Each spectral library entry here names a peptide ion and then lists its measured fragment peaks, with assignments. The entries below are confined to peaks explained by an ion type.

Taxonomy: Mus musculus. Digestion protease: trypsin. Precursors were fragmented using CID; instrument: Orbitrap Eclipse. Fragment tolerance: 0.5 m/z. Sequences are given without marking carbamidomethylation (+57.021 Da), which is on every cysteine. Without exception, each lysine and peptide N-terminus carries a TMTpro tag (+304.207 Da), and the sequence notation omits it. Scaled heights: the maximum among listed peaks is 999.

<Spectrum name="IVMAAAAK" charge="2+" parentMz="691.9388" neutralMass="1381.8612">
<mz_array>390.35 418.37 451.38 517.54 522.43 593.42 648.33 664.50 665.49 683.16 719.47 735.53 790.54 861.49 866.53 932.55 965.58 966.78</mz_array>
<intensity_array>180 688 513 473 335 378 514 512 51 278 394 505 375 403 485 456 999 46</intensity_array>
<assignment>"a1" "b1" "y1" "b2" "y2" "y3" "b3" "y4" "y4 M+1" "prec-H2O²⁺" "b4" "y5" "b5" "b6" "y6" "b7" "y7" "y7 M+1"</assignment>
</Spectrum>
How sure: almost certain

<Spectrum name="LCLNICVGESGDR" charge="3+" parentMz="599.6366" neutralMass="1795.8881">
<mz_array>347.16 360.20 418.39 434.25 435.37 440.38 496.83 540.04 563.30 589.29 620.29 621.27 682.40 691.44 719.36 720.31 725.96 805.48 879.43 992.45</mz_array>
<intensity_array>191 114 107 233 74 310 261 406 170 360 999 181 160 127 434 67 201 496 756 134</intensity_array>
<assignment>"y3" "y7²⁺" "b1" "y4" "y4 M+1" "y8²⁺" "y9²⁺" "b6²⁺" "y5" "b7²⁺" "y6" "y6 M+1" "b9²⁺" "b3" "y7" "y7 M+1" "b10²⁺" "b4" "y8" "y9"</assignment>
</Spectrum>
How sure: almost certain

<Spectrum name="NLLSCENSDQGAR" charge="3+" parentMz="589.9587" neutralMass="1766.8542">
<mz_array>175.12 303.27 365.44 419.35 431.32 502.41 511.39 518.93 532.51 546.42 562.38 568.38 611.96 633.45 645.52 646.38 660.57 669.27 724.37 729.43 730.42 732.62 747.44 752.95 761.97 788.66 797.44 858.47 859.35 876.37 892.51 1021.56 1036.40 1105.46 1106.45 1123.48</mz_array>
<intensity_array>119 238 92 78 209 96 385 412 575 391 674 149 476 414 999 114 159 160 106 109 173 545 619 68 320 165 633 84 97 314 216 165 161 78 81 327</intensity_array>
<assignment>"y1" "y3" "y7-H2O²⁺" "b1" "y4" "b6-H2O²⁺" "b6²⁺" "y9²⁺" "b2" "y5" "y10²⁺" "b7²⁺" "b8²⁺" "y6" "b3" "b3 M+1" "b9-H2O²⁺" "b9²⁺" "b10-H2O²⁺" "y7-H2O" "y7-NH3" "b4" "y7" "b11-H2O²⁺" "b11²⁺" "b12-H2O²⁺" "b12²⁺" "y8-H2O" "y8-NH3" "y8" "b5" "b6" "y9" "y10-H2O" "y10-NH3" "y10"</assignment>
</Spectrum>
How sure: almost certain

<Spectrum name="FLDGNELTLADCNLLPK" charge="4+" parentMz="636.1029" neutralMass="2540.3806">
<mz_array>274.78 451.37 547.37 548.43 549.55 598.12 661.47 674.68 689.97 725.22 737.34 941.36 980.58 981.54 997.93</mz_array>
<intensity_array>390 298 116 999 183 254 42 80 121 155 30 656 65 41 430</intensity_array>
<assignment>"y2²⁺" "y1" "b2-H2O or b7²⁺" "y2" "y2 M+1" "b8²⁺" "y3" "y9²⁺" "b10²⁺" "y10²⁺" "b4" "b14²⁺" "b6" "b6 M+1" "b15²⁺"</assignment>
</Spectrum>
How sure: almost certain

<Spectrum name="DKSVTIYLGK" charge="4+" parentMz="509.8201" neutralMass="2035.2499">
<mz_array>311.27 392.87 451.49 490.28 520.10 570.53 621.52 626.80 708.67</mz_array>
<intensity_array>84 60 160 26 66 66 95 401 999</intensity_array>
<assignment>"y3²⁺" "y4²⁺" "y1" "y2-H2O" "b4²⁺" "b5²⁺" "y3" "b6²⁺" "b7²⁺"</assignment>
</Spectrum>
How sure: almost certain

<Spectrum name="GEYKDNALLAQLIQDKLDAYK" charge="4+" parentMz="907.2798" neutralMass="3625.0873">
<mz_array>451.47 601.35 614.39 673.81 685.31 694.33 750.38 806.99 842.54 851.77 897.52 1007.97 1019.81 1064.25 1141.43</mz_array>
<intensity_array>169 154 126 544 189 597 291 211 386 508 999 479 202 160 152</intensity_array>
<assignment>"y1" "b5²⁺" "y2" "y6²⁺" "y3" "b7²⁺" "b8²⁺" "b9²⁺" "b10²⁺" "y9²⁺" "b11-H2O²⁺" "y12²⁺" "b13²⁺" "y13²⁺" "b15²⁺"</assignment>
</Spectrum>
How sure: almost certain